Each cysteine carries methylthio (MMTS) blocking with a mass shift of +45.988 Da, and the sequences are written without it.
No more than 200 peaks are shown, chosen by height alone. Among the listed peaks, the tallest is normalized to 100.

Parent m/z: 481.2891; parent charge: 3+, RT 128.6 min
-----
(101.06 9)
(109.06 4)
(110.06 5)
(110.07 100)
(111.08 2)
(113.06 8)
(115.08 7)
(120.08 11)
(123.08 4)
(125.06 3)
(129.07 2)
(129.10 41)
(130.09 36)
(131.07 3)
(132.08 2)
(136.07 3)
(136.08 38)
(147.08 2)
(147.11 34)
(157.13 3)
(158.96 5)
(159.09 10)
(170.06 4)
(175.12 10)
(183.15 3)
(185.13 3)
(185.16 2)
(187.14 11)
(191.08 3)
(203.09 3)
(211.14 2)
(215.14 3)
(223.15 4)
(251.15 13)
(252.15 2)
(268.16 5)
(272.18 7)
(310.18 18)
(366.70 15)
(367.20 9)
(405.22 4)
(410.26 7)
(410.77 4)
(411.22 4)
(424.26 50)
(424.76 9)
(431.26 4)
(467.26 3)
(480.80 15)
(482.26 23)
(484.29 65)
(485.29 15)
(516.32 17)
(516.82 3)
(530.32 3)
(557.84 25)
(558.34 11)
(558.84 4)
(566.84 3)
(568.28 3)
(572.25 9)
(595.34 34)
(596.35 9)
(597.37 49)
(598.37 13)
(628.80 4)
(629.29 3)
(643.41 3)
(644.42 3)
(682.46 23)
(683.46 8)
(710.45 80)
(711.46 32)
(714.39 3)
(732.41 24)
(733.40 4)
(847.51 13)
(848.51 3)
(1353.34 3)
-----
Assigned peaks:
147.11 y1
310.18 y2
411.22 y3
595.34 y5
732.41 y6
366.70 y6^2+
484.29 b4
597.37 b5
710.45 b6
847.51 b7
424.26 b7^2+
516.32 b9^2+
566.84 b10^2+
129.10 y1-H2O
130.09 y1-NH3
147.08 y2-NH3^2+
714.39 y6-H2O
467.26 b4-NH3
557.84 b10-H2O^2+
682.46 a6
157.13 LA-CO internal
185.13 LA internal
223.15 LH-CO internal
251.15 LH internal
110.07 imm H
136.08 imm Y
252.15 LH internal 13C
367.20 y6^2+ 13C
424.76 b7^2+ 13C
485.29 b4 13C
516.82 b9^2+ 13C
558.34 b10-H2O^2+ 13C
558.84 b10-H2O^2+ 13C2
596.35 y5 13C
598.37 b5 13C
683.46 a6 13C
711.46 b6 13C
733.40 y6 13C
848.51 b7 13C
Proposed sequence: RLVDLLHLATYK, almost certain
Elemental formula: C67H112N18O17
Theoretical neutral mass: 1440.8453 Da
Mass error: +0.1 ppm
Explained intensity: 79%
Backbone bonds with an ion: 7 of 11
Protein: 3-keto-steroid reductase ERG27 (ERG27, Q12452)
Organism: Saccharomyces cerevisiae
Measured neutral mass: 1440.845 Da
Order taken from the database: R1-D4, L8-A9

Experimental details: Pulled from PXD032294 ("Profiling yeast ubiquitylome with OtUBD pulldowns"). In terms of species, the sample is from Saccharomyces cerevisiae. Conditions of this sample: material: whole cell lysate, affinity pulldown eluate; medium: YPD; time: mid-exponential phase. Proteins were digested with trypsin. Spectrometer: Q Exactive.